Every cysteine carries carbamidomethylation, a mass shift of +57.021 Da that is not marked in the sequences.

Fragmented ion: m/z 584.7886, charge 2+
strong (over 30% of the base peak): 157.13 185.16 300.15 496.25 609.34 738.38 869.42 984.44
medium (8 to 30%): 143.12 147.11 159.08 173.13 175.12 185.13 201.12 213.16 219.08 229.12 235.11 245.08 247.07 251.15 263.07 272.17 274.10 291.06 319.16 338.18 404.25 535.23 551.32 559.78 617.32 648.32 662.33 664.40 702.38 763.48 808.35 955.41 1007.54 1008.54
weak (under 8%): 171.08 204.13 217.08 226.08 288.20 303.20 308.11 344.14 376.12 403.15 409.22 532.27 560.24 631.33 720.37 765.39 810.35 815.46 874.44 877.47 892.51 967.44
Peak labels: 175.12: y1 +R, 338.18: y2 +Y, 409.22: y3 +A, 496.25: y4 +S, 609.34: y5 +I, 738.38: y6 +E, 869.42: y7 +M, 984.44: y8 +D, 185.13: b2 +AL, 300.15: b3 +D, 560.24: b5 +ME, 720.37: y6-18, 157.13: a2, 159.08: int(SA), 173.13: int(IS-28), 201.12: int(IS), 219.08: int(DM-28), 229.12: int(LD), 235.11: int(AY), 247.07: int(DM), 376.12: int(DME)
Possible peptides:
1. ALDMEISAYR | 99%
Mods: none
Formula: C50H81N13O17S
Monoisotopic mass: 1167.5594 Da
Precursor error: +2.8 ppm
Source protein: Lamin-B1 (LMNB1, P20700)
Protein positions: 369-378
Protein's organism: Homo sapiens
Neutral mass: 1167.563 Da
Order not shown by the fragments: A1-L2

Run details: Source species: Homo sapiens. The experiment used HCD for fragmentation.